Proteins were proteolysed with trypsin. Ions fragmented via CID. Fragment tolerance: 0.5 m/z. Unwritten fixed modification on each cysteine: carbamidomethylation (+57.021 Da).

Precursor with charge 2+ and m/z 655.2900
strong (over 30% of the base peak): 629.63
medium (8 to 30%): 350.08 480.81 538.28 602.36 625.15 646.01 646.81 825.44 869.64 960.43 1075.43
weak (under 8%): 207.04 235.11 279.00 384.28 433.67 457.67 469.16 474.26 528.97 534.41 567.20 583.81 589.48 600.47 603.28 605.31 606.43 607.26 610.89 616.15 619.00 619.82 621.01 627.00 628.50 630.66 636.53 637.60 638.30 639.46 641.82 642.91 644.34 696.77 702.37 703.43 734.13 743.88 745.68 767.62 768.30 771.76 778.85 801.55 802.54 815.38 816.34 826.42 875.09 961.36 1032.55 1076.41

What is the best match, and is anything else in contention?
AYDPEEMDALR
Confidence: 99%

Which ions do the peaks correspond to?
{"y4": 474.26, "y5": 605.31, "y8": 960.43, "y8++": 480.81, "y9": 1075.43, "y9++": 538.28, "b2": 235.11, "b3": 350.08, "a2": 207.04, "precursor-H2O++": 646.01, "y8 M+1": 961.36, "y9 M+1": 1076.41}

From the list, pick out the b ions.
b2 and b3.

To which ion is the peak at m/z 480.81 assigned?
That's y8++ at m/z 480.81, in other words the last 8 residues (PEEMDALR), charge 2+.